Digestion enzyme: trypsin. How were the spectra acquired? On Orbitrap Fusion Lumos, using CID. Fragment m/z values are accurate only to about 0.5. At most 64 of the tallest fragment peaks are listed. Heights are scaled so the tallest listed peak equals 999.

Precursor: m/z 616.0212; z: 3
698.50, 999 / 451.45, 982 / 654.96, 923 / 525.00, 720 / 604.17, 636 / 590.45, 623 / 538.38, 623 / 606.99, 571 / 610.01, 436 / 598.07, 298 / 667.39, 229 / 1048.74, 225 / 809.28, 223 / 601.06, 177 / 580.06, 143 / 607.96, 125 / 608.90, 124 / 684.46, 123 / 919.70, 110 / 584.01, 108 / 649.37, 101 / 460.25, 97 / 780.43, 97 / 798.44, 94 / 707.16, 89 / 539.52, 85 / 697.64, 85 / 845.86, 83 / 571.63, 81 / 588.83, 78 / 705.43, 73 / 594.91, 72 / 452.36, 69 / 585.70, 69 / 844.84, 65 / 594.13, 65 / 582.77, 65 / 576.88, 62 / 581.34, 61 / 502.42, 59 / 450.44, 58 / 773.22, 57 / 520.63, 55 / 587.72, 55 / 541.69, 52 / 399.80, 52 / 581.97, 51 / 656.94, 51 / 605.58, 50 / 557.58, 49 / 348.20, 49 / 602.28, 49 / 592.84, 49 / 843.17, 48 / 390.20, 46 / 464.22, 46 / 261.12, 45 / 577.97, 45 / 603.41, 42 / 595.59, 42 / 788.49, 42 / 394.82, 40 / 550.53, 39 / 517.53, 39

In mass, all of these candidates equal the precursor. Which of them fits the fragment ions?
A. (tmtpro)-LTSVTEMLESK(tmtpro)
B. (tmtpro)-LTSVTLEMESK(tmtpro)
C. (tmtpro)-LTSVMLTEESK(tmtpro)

Which one? B, (tmtpro)-LTSVTLEMESK(tmtpro). Looking at matched b and y ions, we get 7 for A, 11 for B and 5 for C.

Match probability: 0.99
Peaks accounted for:
451.45,y1 +K(tmtpro)
538.38,y2 +S
667.39,y3 +E
798.44,y4 +M
464.22,y5(2+) +E
571.63,y7(2+) +TL
705.43,b4
919.70,b6 +TL
460.25,b6(2+)
1048.74,b7 +E
525.00,b7(2+)
590.45,b8(2+) +M
654.96,b9(2+) +E
698.50,b10(2+) +S
649.37,y3-18
780.43,y4-18
610.01,prec-18(3+)
452.36,y1 M+1
539.52,y2 M+1